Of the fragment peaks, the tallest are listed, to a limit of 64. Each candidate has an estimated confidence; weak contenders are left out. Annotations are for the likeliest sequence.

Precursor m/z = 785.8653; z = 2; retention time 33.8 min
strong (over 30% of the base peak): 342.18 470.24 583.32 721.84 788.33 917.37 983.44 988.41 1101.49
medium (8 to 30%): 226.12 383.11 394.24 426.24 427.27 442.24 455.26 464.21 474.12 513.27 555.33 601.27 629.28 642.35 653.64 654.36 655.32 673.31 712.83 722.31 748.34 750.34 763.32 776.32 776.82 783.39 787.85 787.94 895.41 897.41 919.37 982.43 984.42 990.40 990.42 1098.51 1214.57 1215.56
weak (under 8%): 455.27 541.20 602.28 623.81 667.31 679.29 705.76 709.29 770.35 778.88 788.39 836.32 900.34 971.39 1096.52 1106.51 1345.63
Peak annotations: 426.24 = y4+, 513.27 = y5+, 673.31 = y6+, 788.33 = y7+, 917.37 = y8+, 988.41 = y9+, 1101.49 = y10+, 1214.57 = y11+, 721.84 = y13++, 470.24 = b5+, 583.32 = b6+, 654.36 = b7+, 783.39 = b8+, 900.34 = y8-NH3+, 971.39 = y9-NH3+, 712.83 = y13-H2O++, 442.24 = a5+, 342.18 = int PML
Ranked matches:
#1 GAPMLLAEN(+0.98)C(+57.02)SPGPR (prob. 99%)
Elemental formula: C65H107N19O22S2 | Precursor error: -7.6 ppm | Intensity explained: 58% | Bond coverage: 9 of 14

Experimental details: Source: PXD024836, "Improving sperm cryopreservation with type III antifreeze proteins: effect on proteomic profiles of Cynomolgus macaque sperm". The enzyme used for digestion was trypsin. Instrument for these spectra: timsTOF Pro.